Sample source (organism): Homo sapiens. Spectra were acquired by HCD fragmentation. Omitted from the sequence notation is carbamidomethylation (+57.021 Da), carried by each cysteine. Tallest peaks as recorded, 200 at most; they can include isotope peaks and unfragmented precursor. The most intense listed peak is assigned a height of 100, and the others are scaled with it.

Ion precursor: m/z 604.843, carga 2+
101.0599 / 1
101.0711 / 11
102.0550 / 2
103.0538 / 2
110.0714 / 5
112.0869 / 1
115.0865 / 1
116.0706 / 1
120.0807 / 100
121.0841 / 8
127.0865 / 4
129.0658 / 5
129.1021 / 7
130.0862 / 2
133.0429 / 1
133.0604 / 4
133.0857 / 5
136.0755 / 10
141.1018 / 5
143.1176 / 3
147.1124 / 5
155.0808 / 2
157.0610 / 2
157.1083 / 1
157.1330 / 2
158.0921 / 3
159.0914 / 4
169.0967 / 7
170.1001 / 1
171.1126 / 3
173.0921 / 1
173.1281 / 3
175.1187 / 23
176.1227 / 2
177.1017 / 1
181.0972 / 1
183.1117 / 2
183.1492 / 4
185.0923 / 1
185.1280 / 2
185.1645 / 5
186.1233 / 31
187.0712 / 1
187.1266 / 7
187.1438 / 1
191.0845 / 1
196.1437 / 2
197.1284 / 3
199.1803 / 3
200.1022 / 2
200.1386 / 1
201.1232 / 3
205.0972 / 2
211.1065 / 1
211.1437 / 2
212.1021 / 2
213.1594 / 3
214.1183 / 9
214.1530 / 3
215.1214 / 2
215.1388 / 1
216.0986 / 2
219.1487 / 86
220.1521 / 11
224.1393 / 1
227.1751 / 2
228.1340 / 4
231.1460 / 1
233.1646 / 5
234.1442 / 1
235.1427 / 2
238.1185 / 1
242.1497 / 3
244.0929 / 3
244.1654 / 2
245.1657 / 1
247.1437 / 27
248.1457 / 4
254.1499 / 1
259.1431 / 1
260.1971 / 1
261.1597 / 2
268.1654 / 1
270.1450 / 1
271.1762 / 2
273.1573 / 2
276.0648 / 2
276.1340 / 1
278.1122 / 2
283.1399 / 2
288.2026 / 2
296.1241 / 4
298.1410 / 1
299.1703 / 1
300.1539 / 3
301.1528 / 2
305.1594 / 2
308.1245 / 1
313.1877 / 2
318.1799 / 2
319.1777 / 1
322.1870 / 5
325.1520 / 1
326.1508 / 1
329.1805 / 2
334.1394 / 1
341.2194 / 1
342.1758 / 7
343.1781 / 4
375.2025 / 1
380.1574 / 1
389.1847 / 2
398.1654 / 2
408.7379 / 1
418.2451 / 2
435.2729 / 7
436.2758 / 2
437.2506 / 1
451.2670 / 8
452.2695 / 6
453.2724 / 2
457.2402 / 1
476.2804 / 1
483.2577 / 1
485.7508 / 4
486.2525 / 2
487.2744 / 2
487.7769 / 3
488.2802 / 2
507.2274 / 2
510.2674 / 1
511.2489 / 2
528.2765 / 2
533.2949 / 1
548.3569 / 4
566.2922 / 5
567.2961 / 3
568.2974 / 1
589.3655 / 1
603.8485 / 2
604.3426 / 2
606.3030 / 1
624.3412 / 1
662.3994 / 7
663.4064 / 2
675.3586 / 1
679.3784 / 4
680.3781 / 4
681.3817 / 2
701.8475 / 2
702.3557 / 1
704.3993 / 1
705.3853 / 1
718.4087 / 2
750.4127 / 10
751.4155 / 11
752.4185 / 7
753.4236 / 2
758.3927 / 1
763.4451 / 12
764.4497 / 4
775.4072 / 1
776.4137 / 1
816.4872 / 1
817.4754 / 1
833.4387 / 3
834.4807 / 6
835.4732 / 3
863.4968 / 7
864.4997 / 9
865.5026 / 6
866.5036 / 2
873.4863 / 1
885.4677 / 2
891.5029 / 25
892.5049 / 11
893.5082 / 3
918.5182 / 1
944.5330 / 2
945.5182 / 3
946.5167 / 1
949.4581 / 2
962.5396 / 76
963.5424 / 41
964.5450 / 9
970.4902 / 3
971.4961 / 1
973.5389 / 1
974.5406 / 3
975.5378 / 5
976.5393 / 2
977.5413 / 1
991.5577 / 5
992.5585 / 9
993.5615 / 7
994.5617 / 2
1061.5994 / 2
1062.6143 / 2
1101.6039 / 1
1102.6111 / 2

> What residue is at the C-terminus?
Arginine, symbol R.

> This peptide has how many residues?
It has 11 residues.

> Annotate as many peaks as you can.
175.1187 y1+
322.1870 y2+
435.2729 y3+
548.3569 y4+
662.3994 y5+
763.4451 y6+
834.4807 y7+
891.5029 y8+
962.5396 y9+
1061.5994 y10+
247.1437 b2+
318.1799 b3+
375.2025 b4+
157.1083 y1-H2O+
158.0921 y1-NH3+
305.1594 y2-NH3+
418.2451 y3-NH3+
408.7379 y7-H2O++
873.4863 y8-H2O+
437.2506 y8-H2O++
944.5330 y9-H2O+
945.5182 y9-NH3+
219.1487 a2+
101.0711 int(AG-CO)
129.0658 int(AG)
143.1176 int(VA-CO)
155.0808 int(AT-H2O)
171.1126 int(VA)
173.0921 int(AT)
199.1803 int(IL-CO)
200.1022 int(AGA)
200.1386 int(NI-CO)
216.0986 int(TN)
227.1751 int(IL)
228.1340 int(NI)
233.1646 int(LF-CO)
261.1597 int(LF)
299.1703 int(VAGA)
301.1528 int(AGAT)
329.1805 int(TNI)
341.2194 int(NIL)
112.0869 R-NH3 immonium
120.0807 F immonium
121.0841 F immonium iso1
176.1227 y1+ iso1
220.1521 a2+ iso1
248.1457 b2+ iso1
436.2758 y3+ iso1
663.4064 y5+ iso1
764.4497 y6+ iso1
892.5049 y8+ iso1
893.5082 y8+ iso2
946.5167 y9-NH3+ iso1
963.5424 y9+ iso1
964.5450 y9+ iso2

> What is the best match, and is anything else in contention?
- FVAGATNILFR [almost certain, 99%]

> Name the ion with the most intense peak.
What appears at m/z 120.0807 is F immonium, namely the immonium ion of phenylalanine.